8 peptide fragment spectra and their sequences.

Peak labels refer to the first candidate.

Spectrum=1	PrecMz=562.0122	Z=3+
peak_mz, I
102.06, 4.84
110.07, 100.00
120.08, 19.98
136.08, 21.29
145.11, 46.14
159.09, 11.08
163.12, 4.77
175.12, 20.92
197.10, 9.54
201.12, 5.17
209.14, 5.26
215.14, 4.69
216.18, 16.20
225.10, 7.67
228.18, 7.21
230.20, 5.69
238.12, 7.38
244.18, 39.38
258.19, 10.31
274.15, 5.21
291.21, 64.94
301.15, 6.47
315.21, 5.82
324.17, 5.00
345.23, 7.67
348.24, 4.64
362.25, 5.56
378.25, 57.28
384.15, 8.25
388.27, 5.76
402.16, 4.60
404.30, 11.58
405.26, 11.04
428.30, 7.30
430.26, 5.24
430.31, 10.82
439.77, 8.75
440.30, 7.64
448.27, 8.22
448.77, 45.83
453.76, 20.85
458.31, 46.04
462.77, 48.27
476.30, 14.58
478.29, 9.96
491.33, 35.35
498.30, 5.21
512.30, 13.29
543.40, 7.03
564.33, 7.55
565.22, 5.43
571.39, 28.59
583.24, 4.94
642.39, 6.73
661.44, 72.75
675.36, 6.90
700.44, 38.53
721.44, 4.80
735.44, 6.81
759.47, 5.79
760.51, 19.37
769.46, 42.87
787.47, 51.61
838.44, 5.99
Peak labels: 291.21 is y1 +K(itraq4); 378.25 is y2 +S; 491.33 is y3 +L; 661.44 is y5 +VA; 760.51 is y6 +V; 258.19 is b1 +(itraq4)-L; 345.23 is b2 +S; 458.31 is b3 +L; 571.39 is b4 +I; 700.44 is b5 +E; 787.47 is b6 +S; 462.77 is b7(2+) +H; 512.30 is b8(2+) +V; 440.30 is b3-H2O; 769.46 is b6-H2O; 453.76 is b7-H2O(2+); 230.20 is a1; 430.31 is a3; 543.40 is a4; 759.47 is a6; 197.10 is internal SH-CO; 201.12 is internal SL; 225.10 is internal SH; 324.17 is internal SHV; 102.06 is Imm-E; 110.07 is Imm-H; 145.11 is cleaved tag
Rank 1: (itraq4)-LSLIESHVVALSK(itraq4)
ID confidence: secure
Also possible: n/a
Theoretical neutral mass: 1683.0174 Da
Intensity explained: 67%
Stretches of unproven order: V9-A10

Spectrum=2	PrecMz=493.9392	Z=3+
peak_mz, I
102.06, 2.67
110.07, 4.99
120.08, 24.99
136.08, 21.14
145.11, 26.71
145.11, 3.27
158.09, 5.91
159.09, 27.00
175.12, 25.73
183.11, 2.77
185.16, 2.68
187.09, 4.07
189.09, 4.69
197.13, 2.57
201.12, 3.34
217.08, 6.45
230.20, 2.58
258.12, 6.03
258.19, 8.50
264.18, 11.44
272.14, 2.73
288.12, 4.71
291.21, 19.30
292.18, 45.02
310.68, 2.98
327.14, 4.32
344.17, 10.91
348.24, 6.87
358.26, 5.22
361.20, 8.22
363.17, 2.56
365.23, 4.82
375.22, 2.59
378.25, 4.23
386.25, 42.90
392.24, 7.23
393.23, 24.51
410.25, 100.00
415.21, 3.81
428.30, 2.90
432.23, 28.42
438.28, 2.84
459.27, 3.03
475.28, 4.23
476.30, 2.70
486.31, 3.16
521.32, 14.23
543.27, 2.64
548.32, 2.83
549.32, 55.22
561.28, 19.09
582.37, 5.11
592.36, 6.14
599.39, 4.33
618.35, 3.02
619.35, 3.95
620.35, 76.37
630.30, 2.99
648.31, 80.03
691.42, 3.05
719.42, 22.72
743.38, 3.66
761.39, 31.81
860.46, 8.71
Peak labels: 175.12 is y1 +R; 361.20 is y2 +W; 432.23 is y3 +A; 561.28 is y4 +E; 648.31 is y5 +S; 761.39 is y6 +I; 860.46 is y7 +V; 258.19 is b1 +(itraq4)-L; 386.25 is b2 +Q; 549.32 is b3 +Y; 620.35 is b4 +A; 719.42 is b5 +V; 158.09 is y1-NH3; 344.17 is y2-NH3; 415.21 is y3-NH3; 543.27 is y4-H2O; 272.14 is y4-H2O(2+); 630.30 is y5-H2O; 743.38 is y6-H2O; 230.20 is a1; 358.26 is a2; 521.32 is a3; 592.36 is a4; 691.42 is a5; 183.11 is internal IS-H2O; 189.09 is internal SE-CO; 201.12 is internal IS; 217.08 is internal SE; 258.12 is internal AW; 288.12 is internal SEA; 363.17 is internal QYA; 102.06 is Imm-E; 136.08 is Imm-Y; 159.09 is Imm-W; 145.11 is cleaved tag
Rank 1: (itraq4)-LQYAVISEAWR
ID confidence: secure
Also possible: n/a
Theoretical neutral mass: 1478.8003 Da
Intensity explained: 65%
Stretches of unproven order: none

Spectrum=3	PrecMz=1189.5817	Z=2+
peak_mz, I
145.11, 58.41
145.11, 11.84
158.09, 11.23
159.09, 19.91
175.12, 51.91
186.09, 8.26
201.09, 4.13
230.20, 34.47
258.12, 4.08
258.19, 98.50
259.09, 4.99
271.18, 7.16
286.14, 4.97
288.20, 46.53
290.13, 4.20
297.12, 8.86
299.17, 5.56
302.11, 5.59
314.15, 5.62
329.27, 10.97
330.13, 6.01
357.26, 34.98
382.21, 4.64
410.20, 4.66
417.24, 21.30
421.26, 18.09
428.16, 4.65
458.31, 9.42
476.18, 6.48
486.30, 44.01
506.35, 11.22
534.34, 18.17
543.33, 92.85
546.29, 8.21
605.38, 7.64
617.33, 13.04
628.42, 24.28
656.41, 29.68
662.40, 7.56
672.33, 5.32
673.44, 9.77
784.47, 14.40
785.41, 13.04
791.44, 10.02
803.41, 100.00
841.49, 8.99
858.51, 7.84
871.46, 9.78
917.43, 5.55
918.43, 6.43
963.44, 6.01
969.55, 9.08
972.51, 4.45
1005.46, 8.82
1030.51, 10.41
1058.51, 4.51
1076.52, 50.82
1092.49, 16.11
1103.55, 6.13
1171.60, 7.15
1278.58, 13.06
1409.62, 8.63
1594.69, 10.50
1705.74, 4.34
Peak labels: 175.12 is y1 +R; 288.20 is y2 +L; 417.24 is y3 +E; 546.29 is y4 +E; 617.33 is y5 +A; 803.41 is y6 +W; 918.43 is y7 +D; 1005.46 is y8 +S; 1092.49 is y9 +S; 1278.58 is y10 +W; 1409.62 is y11 +M; 1594.69 is y13 +GQ; 258.19 is b1 +(itraq4)-L; 357.26 is b2 +V; 486.30 is b3 +E; 543.33 is b4 +G; 656.41 is b5 +L; 784.47 is b6 +Q; 841.49 is b7 +G; 969.55 is b8 +Q; 158.09 is y1-NH3; 271.18 is y2-NH3; 1705.74 is y14-NH3; 230.20 is a1; 329.27 is a2; 458.31 is a3; 628.42 is a5; 186.09 is internal QG; 201.09 is internal AE; 258.12 is internal WA; 259.09 is internal EE; 286.14 is internal VEG; 299.17 is internal GLQ; 302.11 is internal DW; 314.15 is internal QGQ; 330.13 is internal AEE; 476.18 is internal WSSD; 159.09 is Imm-W; 145.11 is cleaved tag
Rank 1: (itraq4)-LVEGLQGQMWSSDWAEELR
ID confidence: secure
Also possible: n/a
Theoretical neutral mass: 2377.1494 Da
Intensity explained: 78%
Stretches of unproven order: none

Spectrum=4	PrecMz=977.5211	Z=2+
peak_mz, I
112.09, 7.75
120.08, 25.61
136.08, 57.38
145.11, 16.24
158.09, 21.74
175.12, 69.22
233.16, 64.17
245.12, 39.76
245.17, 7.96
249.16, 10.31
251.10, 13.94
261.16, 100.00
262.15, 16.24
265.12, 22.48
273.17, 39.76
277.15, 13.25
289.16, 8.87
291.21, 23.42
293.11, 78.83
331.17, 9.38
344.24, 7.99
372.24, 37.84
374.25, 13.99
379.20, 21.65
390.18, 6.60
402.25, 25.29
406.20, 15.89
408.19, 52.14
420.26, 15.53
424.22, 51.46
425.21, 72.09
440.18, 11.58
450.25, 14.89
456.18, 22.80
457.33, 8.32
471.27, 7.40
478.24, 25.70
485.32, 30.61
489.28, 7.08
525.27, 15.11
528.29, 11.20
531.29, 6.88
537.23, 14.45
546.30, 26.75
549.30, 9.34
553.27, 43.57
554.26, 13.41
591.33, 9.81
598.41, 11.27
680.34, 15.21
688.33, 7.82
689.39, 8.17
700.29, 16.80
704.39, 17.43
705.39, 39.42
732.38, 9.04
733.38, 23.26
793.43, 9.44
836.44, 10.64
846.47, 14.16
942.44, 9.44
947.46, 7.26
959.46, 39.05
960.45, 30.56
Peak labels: 291.21 is y1 +K(itraq4); 420.26 is y2 +E; 549.30 is y3 +E; 680.34 is y4 +M; 793.43 is y5 +L; 525.27 is y7(2+) +QQ; 273.17 is b1 +(itraq4)-Q; 372.24 is b2 +V; 485.32 is b3 +L; 598.41 is b4 +L; 402.25 is y2-H2O; 531.29 is y3-H2O; 245.17 is a1; 344.24 is a2; 457.33 is a3; 120.08 is Imm-F; 145.11 is cleaved tag
Rank 1: (itraq4)-QVLLC(cam)FQQLMEEK(itraq4)
ID confidence: secure
Also possible: n/a
Theoretical neutral mass: 1953.0307 Da
Intensity explained: 20%
Stretches of unproven order: C5-F6

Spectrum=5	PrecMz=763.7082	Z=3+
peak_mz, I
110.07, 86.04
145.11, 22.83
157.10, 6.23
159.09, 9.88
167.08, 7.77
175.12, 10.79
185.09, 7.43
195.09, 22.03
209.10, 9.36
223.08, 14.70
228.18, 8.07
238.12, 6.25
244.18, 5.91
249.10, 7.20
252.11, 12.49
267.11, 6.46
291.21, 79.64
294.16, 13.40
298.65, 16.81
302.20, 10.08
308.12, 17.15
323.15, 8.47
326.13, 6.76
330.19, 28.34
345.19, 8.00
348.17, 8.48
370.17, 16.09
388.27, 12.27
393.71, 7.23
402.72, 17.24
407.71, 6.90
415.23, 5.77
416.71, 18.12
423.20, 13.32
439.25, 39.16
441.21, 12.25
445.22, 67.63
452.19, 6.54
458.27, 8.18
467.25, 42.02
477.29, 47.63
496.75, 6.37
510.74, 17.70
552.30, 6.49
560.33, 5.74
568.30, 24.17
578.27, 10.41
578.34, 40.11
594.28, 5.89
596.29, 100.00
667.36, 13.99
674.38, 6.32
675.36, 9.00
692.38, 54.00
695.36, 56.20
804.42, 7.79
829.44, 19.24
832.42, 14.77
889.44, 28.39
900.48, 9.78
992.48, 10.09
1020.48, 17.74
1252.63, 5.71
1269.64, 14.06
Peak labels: 291.21 is y1 +K(itraq4); 477.29 is y2 +W; 578.34 is y3 +T; 692.38 is y4 +N; 829.44 is y5 +H; 415.23 is y5(2+); 900.48 is y6 +A; 1269.64 is y10; 330.19 is b2 +(itraq4)-GQ; 467.25 is b3 +H; 596.29 is b4 +E; 298.65 is b4(2+); 695.36 is b5 +V; 832.42 is b6 +H; 416.71 is b6(2+); 889.44 is b7 +G; 445.22 is b7(2+); 1020.48 is b8 +M; 510.74 is b8(2+); 560.33 is y3-H2O; 674.38 is y4-H2O; 675.36 is y4-NH3; 407.71 is b6-H2O(2+); 302.20 is a2; 439.25 is a3; 568.30 is a4; 667.36 is a5; 804.42 is a6; 992.48 is a8; 157.10 is internal PS-CO; 167.08 is internal PS-H2O; 185.09 is internal PS; 195.09 is internal HG; 209.10 is internal AH; 249.10 is internal HE-H2O; 252.11 is internal HN; 267.11 is internal HE; 294.16 is internal VHG; 323.15 is internal NAH; 326.13 is internal HGM; 370.17 is internal PSAN; 423.20 is internal EVHG; 441.21 is internal PSANA; 578.27 is internal PSANAH; 110.07 is Imm-H; 159.09 is Imm-W; 145.11 is cleaved tag
Rank 1: (itraq4)-GQHEVHGMPSANAHNTWK(itraq4)
ID confidence: secure
Also possible: n/a
Theoretical neutral mass: 2288.1113 Da
Intensity explained: 88%
Stretches of unproven order: G1-Q2, P9-N12

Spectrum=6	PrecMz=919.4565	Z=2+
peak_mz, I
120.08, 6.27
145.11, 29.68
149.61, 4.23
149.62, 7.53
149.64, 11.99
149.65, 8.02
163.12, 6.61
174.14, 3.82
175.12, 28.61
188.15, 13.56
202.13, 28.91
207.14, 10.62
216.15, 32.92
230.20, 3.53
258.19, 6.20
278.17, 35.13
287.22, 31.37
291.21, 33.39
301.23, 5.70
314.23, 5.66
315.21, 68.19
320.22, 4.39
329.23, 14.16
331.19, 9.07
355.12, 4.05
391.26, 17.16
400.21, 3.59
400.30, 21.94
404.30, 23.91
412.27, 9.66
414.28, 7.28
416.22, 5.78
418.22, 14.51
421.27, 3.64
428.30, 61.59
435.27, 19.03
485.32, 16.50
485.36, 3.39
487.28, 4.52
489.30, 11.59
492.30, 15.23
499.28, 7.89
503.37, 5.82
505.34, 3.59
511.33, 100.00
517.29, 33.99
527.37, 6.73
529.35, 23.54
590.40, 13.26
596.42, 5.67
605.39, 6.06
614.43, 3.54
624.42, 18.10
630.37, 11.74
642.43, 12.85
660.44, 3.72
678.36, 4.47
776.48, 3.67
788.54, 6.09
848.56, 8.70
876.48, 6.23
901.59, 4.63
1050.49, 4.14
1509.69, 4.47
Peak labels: 175.12 is y1 +R; 435.27 is y3 +FI; 678.36 is y5 +QD; 1050.49 is y8 +NEE; 1509.69 is y12; 216.15 is b1 +(itraq4)-A; 329.23 is b2 +I; 412.27 is b3-H2O; 188.15 is a1; 301.23 is a2; 120.08 is Imm-F; 145.11 is cleaved tag
Rank 1: (itraq4)-AITTEQNEEQDFIR
ID confidence: probable
Also possible: n/a
Theoretical neutral mass: 1836.8976 Da
Intensity explained: 18%
Stretches of unproven order: T3-Q6, N7-E9, Q10-D11, F12-I13

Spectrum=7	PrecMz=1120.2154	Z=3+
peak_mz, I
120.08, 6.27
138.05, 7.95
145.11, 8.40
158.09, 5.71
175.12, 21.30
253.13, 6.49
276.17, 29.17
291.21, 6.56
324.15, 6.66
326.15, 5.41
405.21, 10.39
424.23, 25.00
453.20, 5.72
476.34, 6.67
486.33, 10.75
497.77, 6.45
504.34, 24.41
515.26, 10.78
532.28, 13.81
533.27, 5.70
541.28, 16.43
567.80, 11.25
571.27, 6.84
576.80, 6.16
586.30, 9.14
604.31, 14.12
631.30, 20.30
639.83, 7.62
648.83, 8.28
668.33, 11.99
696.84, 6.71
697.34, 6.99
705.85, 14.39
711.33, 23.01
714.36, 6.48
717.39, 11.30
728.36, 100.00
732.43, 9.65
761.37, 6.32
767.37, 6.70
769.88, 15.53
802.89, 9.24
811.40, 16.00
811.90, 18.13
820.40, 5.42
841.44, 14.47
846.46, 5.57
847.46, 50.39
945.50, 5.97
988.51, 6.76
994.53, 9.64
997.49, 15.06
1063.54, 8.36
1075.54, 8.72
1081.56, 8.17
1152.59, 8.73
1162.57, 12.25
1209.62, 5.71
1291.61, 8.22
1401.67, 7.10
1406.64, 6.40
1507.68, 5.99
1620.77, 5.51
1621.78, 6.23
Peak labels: 175.12 is y1 +R; 276.17 is y2 +T; 405.21 is y3 +E; 631.30 is y5 +PE; 728.36 is y6 +P; 841.44 is y7 +L; 988.51 is y8 +F; 1075.54 is y9 +S; 1162.57 is y10 +S; 1291.61 is y11 +E; 1406.64 is y12 +D; 1507.68 is y13 +T; 1620.77 is y14 +L; 504.34 is b2 +(itraq4)-SK(itraq4); 732.43 is b4 +PM; 847.46 is b5 +D; 424.23 is b5(2+); 994.53 is b6 +F; 497.77 is b6(2+); 1081.56 is b7 +S; 541.28 is b7(2+); 1152.59 is b8 +A; 576.80 is b8(2+); 1209.62 is b9 +G; 648.83 is b10(2+) +S; 705.85 is b11(2+) +N; 769.88 is b12(2+) +Q; 820.40 is b13(2+) +T; 158.09 is y1-NH3; 711.33 is y6-NH3; 486.33 is b2-H2O; 1063.54 is b7-H2O; 532.28 is b7-H2O(2+); 567.80 is b8-H2O(2+); 639.83 is b10-H2O(2+); 696.84 is b11-H2O(2+); 697.34 is b11-NH3(2+); 761.37 is b12-NH3(2+); 1621.78 is b13-H2O; 811.40 is b13-H2O(2+); 476.34 is a2; 324.15 is internal PPE; 453.20 is internal PPEE; 120.08 is Imm-F; 145.11 is cleaved tag; 811.90 is b13-H2O(2+) 13C
Rank 1: (itraq4)-SK(itraq4)PMDFSAGSNQTVLTDESSFLPPEETR
ID confidence: secure
Also possible: n/a
Theoretical neutral mass: 3357.6278 Da
Intensity explained: 81%
Stretches of unproven order: S1-K2, P3-M4, P24-E25

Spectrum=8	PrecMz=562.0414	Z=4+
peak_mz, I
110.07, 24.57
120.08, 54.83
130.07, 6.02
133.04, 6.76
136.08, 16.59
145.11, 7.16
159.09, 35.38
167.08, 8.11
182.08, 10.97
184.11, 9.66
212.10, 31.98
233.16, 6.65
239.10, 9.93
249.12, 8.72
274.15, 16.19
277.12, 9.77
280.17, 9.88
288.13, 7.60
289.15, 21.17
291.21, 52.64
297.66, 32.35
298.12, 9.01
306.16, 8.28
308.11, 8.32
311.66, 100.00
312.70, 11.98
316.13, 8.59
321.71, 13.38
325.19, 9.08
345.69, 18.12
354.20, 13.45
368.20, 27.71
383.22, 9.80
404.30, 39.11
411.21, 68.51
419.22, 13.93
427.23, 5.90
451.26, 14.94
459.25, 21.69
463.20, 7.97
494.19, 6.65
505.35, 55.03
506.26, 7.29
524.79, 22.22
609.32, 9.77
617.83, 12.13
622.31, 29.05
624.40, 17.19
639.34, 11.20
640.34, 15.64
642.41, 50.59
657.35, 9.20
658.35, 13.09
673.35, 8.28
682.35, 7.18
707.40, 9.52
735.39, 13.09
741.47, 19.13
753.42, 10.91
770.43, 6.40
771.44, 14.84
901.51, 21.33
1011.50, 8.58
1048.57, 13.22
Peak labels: 291.21 is y1 +K(itraq4); 404.30 is y2 +L; 505.35 is y3 +T; 642.41 is y4 +H; 321.71 is y4(2+); 741.47 is y5 +V; 901.51 is y6 +C(cam); 451.26 is y6(2+); 1048.57 is y7 +F; 524.79 is y7(2+); 617.83 is y8(2+) +W; 682.35 is y9(2+) +E; 274.15 is b1 +(itraq4)-E; 411.21 is b2 +H; 622.31 is b4 +PN; 311.66 is b4(2+); 735.39 is b5 +L; 368.20 is b5(2+); 1011.50 is b7 +FE; 506.26 is b7(2+); 624.40 is y4-H2O; 312.70 is y4-H2O(2+); 609.32 is y8-NH3(2+); 673.35 is y9-H2O(2+); 383.22 is a2; 707.40 is a5; 184.11 is internal PN-CO; 212.10 is internal PN; 249.12 is internal FE-CO; 277.12 is internal FE; 288.13 is internal EW-CO; 298.12 is internal EW-H2O; 308.11 is internal FC(cam); 316.13 is internal EW; 325.19 is internal PNL; 463.20 is internal FEW; 494.19 is internal WFC(cam); 110.07 is Imm-H; 120.08 is Imm-F; 133.04 is Imm-C(cam); 159.09 is Imm-W; 145.11 is cleaved tag
Rank 1: (itraq4)-EHPNLFEWFC(cam)VHTLK(itraq4)
ID confidence: secure
Also possible: n/a
Theoretical neutral mass: 2244.1394 Da
Intensity explained: 76%
Stretches of unproven order: P3-N4

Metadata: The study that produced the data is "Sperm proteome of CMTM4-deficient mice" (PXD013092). The origin of the sample is Mus musculus. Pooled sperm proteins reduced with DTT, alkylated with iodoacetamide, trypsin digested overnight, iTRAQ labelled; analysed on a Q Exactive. Conditions of this sample: material: sperm; itraq mix: Cmtm4 knockout and wild type. The digesting enzyme was trypsin. Source instrument: Q Exactive.